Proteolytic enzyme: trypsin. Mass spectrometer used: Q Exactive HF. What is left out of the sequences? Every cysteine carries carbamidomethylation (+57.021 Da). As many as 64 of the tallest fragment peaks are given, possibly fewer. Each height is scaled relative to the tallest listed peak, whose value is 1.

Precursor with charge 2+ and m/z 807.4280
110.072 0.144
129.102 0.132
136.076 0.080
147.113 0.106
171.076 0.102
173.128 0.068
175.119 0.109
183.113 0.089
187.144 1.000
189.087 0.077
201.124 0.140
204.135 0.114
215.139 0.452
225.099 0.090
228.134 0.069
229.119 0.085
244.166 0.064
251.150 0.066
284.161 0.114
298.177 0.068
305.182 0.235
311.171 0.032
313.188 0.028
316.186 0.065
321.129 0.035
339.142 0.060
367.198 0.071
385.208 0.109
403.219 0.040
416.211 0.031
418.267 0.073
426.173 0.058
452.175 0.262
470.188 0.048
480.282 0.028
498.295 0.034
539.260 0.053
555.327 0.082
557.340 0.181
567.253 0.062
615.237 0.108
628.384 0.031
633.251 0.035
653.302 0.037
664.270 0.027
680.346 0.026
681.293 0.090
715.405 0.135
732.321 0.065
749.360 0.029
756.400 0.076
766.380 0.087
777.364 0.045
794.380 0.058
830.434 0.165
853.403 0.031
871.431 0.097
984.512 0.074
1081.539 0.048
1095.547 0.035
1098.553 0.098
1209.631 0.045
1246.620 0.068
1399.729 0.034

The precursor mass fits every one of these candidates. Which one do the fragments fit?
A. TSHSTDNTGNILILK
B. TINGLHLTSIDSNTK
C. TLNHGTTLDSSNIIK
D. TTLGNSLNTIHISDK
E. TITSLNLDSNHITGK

E, which is TITSLNLDSNHITGK. A count of matched b and y ions gives 2 for A, 3 for B, 3 for C, 2 for D and 13 for E.

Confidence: 99%
Fragment annotation:
- y1, 147.113
- y2, 204.135
- y3, 305.182
- y4, 418.267
- y5, 555.327
- y7, 756.400
- y8, 871.431
- y9, 984.512
- y10, 1098.553
- y13, 1399.729
- b2, 215.139
- b3, 316.186
- b4, 403.219
- y1-18, 129.102
- b3-18, 298.177
- b4-18, 385.208
- b5-18, 498.295
- a2, 187.144
- int. TS-18, 171.076
- int. SL-28, 173.128
- int. SL-18, 183.113
- int. TS, 189.087
- int. SL, 201.124
- int. LN, 228.134
- int. LD, 229.119
- int. HI, 251.150
- int. SNH-18, 321.129
- int. SNH, 339.142
- int. TSLN, 416.211
- Imm-H, 110.072